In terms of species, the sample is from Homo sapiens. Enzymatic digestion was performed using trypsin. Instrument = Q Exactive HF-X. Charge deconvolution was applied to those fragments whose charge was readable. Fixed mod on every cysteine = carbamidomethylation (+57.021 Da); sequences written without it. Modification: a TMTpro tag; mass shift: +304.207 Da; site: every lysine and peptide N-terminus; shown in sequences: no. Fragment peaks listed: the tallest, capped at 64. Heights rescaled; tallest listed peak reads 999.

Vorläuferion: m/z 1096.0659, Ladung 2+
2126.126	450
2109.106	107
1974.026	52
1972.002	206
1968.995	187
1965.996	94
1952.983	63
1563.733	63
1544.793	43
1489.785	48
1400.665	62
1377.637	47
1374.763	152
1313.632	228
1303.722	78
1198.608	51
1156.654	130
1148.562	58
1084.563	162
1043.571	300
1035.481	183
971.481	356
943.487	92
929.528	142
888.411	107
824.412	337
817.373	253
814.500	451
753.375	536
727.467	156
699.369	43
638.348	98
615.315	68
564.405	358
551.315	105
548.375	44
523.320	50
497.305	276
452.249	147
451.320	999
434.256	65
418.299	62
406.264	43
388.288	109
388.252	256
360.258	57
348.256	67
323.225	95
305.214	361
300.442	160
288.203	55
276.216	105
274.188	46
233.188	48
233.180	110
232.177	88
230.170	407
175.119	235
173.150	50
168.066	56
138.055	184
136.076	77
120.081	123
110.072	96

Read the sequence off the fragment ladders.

The precursor ion (m/z 1096.0659, charge 2+) has a neutral mass of 2190.117 Da.

y fragments, read from the C-terminus, starting with one water and one proton (19.018):
y1 451.320: +432.302 = K(+304.21)
y2 564.405: +113.085 = L/I
y3 727.467: +163.062 = Y
y4 814.500: +87.033 = S
y5 929.528: +115.028 = D
y6 1043.571: +114.043 = N
y7 1156.654: +113.083 = L/I
y8 1303.722: +147.068 = F
y9 1374.763: +71.041 = A
y10 1489.785: +115.022 = D
Final y -> MH+: 701.34 = an unassigned stretch

b series, N-terminal end first, starting from the mass of a proton (1.007):
b1 452.249: +451.242 = M(+15.99) with the terminal +304.21
b2 615.315: +163.066 = Y
b4 817.373: +202.058 = perhaps A + M, or D + S (order unknown)
b5 888.411: +71.038 = A
b6 1035.481: +147.070 = F
b7 1148.562: +113.081 = L/I
b9 1377.637: +229.075 = perhaps D + N (order unknown)

Between the cleavages of b 615.315 and y 1489.785, by the precursor mass: 87.03 = S

With a calculated mass of 2190.116 Da, M[+15.9949]YSDAFLNDSYLK is the matched peptide. The steps do not tell L from I, so the letters chosen there are not shown by the ladders.

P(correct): 0.99
Assignments: 120.08 is immonium F, 136.08 is immonium Y, 305.21 is intact tag, 451.32 is y1, 452.25 is b1, 551.32 is b2-CH4SO, 564.41 is y2, 615.32 is b2, 638.35 is b3-CH4SO, 727.47 is y3, 753.38 is b4-CH4SO, 814.50 is y4, 817.37 is b4, 824.41 is b5-CH4SO, 888.41 is b5, 929.53 is y5, 971.48 is b6-CH4SO, 1035.48 is b6, 1043.57 is y6, 1084.56 is b7-CH4SO, 1148.56 is b7, 1156.65 is y7, 1198.61 is b8-CH4SO, 1303.72 is y8, 1313.63 is b9-CH4SO, 1374.76 is y9, 1377.64 is b9, 1400.67 is b10-CH4SO, 1489.79 is y10, 1563.73 is b11-CH4SO